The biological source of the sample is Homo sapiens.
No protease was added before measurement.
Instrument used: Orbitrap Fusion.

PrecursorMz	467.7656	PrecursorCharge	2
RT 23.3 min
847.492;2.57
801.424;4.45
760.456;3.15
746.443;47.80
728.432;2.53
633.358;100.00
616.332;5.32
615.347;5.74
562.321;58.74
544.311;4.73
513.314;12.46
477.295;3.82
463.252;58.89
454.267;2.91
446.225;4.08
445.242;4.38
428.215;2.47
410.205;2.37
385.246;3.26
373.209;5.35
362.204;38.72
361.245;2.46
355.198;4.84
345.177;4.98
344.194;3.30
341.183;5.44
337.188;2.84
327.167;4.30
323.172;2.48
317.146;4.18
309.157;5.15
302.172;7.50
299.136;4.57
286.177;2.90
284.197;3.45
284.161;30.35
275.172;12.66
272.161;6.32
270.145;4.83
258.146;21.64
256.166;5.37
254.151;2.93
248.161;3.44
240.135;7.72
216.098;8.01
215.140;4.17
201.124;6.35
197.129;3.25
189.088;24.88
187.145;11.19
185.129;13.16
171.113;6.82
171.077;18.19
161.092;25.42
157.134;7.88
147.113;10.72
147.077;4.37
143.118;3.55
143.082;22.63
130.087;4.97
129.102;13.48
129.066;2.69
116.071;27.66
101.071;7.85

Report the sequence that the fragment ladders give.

Taking the precursor at m/z 467.7656 with its charge of 2+, we get a neutral mass of 933.517 Da.

y fragments, read from the C-terminus, starting with one water and one proton (19.018):
y1 147.113: +128.095 = K
y2 275.172: +128.059 = Q
y3 362.204: +87.032 = S
y4 463.252: +101.048 = T
y5 562.321: +99.069 = V
y6 633.358: +71.037 = A
y7 746.443: +113.085 = L/I
y8 847.492: +101.049 = T
Intact peptide (MH+) less the final y ion: 87.03 = S

Here is the b series, read from the N-terminus and starting from a proton (1.007):
b2 189.088: +188.081 = possibly G + M, or S + T (order not shown)
b3 302.172: +113.084 = L/I
b4 373.209: +71.037 = A

The assignment is STLAVTSQK, and calculation gives its mass as 933.513 Da. These steps cannot tell L from I.

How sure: almost certain
Peak annotations: 101.07 [imm Q]; 129.10 [y1-H2O]; 130.09 [y1-NH3]; 143.12 [internal AV-CO]; 147.11 [y1]; 157.13 [internal LA-CO]; 161.09 [a2]; 171.08 [b2-H2O]; 171.11 [internal AV]; 185.13 [internal LA]; 187.15 [internal TL-CO]; 189.09 [b2]; 197.13 [internal TL-H2O]; 201.12 [internal VT]; 215.14 [internal TL]; 216.10 [internal SQ]; 254.15 [internal AVT-H2O]; 258.15 [y2-NH3]; 272.16 [internal AVT]; 275.17 [y2]; 284.16 [b3-H2O]; 284.20 [internal LAV]; 286.18 [internal TLA]; 299.14 [internal TSQ-H2O]; 302.17 [b3]; 317.15 [internal TSQ]; 344.19 [y3-H2O]; 345.18 [y3-NH3]; 355.20 [b4-H2O]; 362.20 [y3]; 373.21 [b4]; 385.25 [internal TLAV]; 445.24 [y4-H2O]; 446.23 [y4-NH3]; 454.27 [b5-H2O]; 463.25 [y4]; 544.31 [y5-H2O]; 562.32 [y5]; 615.35 [y6-H2O]; 616.33 [y6-NH3]; 633.36 [y6]; 728.43 [y7-H2O]; 746.44 [y7]; 847.49 [y8]